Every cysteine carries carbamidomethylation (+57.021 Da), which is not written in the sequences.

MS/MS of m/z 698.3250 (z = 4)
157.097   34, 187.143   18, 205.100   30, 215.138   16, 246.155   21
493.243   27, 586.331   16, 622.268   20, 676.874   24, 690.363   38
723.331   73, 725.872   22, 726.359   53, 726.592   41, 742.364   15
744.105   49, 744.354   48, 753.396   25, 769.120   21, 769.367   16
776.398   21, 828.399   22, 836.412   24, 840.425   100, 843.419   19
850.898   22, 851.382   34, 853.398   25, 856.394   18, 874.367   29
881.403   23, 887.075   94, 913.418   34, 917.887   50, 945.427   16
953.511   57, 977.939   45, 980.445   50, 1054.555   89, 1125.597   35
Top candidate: TMGRPAQTLAATHMEDNELTESMQK
Estimated probability: 90%
Molecular formula: C113H188N34O42S3
Monoisotopic mass: 2789.2782 Da
Precursor error: -2.6 ppm
Order not shown by the fragments: T1-M2, G3-Q7, A10-D16, T20-E21, S22-K25
Marked peaks:
157.097   34 "none", 187.143   18 "none", 205.100   30 "a(2)", 215.138   16 "none", 246.155   21 "none"
493.243   27 "y(4)", 586.331   16 "none", 622.268   20 "none", 676.874   24 "none", 690.363   38 "none"
723.331   73 "y(6)", 725.872   22 "none", 726.359   53 "none", 726.592   41 "none", 742.364   15 "b(7)"
744.105   49 "none", 744.354   48 "none", 753.396   25 "none", 769.120   21 "none", 769.367   16 "none"
776.398   21 "none", 828.399   22 "none", 836.412   24 "y(7)", 840.425   100 "none", 843.419   19 "b(8)"
850.898   22 "none", 851.382   34 "none", 853.398   25 "y(23)+++", 856.394   18 "b(16)++", 874.367   29 "none"
881.403   23 "none", 887.075   94 "none", 913.418   34 "b(17)++", 917.887   50 "y(16)++", 945.427   16 "none"
953.511   57 "none", 977.939   45 "b(18)++", 980.445   50 "none", 1054.555   89 "none", 1125.597   35 "none"

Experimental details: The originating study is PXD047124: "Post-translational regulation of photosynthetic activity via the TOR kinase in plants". The sample was prepared from Nicotiana benthamiana. The sample: material: leaf; treatment: vehicle (DMSO). The digesting enzyme was trypsin. Spectra from Q Exactive, fragmentation method HCD.